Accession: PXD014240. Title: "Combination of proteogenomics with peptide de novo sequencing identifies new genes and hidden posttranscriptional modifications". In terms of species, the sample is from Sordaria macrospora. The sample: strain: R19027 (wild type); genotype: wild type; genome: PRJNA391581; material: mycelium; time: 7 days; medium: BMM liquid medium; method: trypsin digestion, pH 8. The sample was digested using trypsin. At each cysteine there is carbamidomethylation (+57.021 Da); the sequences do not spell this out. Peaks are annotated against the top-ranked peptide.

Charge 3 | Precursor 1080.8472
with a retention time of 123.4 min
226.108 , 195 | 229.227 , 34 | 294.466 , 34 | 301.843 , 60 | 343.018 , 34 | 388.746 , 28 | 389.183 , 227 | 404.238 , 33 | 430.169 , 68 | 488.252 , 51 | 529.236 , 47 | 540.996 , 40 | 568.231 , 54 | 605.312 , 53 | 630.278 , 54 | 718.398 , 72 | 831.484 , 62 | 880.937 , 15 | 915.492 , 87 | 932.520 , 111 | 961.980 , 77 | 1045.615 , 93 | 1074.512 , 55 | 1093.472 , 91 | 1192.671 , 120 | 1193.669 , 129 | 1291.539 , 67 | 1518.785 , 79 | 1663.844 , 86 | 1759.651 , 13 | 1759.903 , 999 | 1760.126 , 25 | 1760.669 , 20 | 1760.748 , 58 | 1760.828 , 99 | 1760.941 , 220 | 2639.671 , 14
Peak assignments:
605.312  y5
718.398  y6
831.484  y7
932.520  y8
1045.615  y9
1192.671  y10
1518.785  y13
1759.903  y16
961.980  y17++
430.169  b3
529.236  b4
630.278  b5
1093.472  b9
915.492  y8-NH3
389.183  int(PQY)
568.231  int(PSGPND)
1193.669  y10 M+1
Suggested sequence: WDQVTDFSNPQYPSGPNDFLTLLEESLK, 90%
Formula: C147H214N34O49 | Calculated monoisotopic mass: 3239.5299 Da | Bond coverage: 13 of 27 | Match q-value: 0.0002 | Source protein: Peroxisomal hydratase-dehydrogenase-epimerase (SMACR_09269, A0A8S8ZHD1) | Location: 273-300 | Order not fixed by the main ion series: W1-Q3, D6-N9, P10-Q11, P13-G15, P16-D18, E24-K28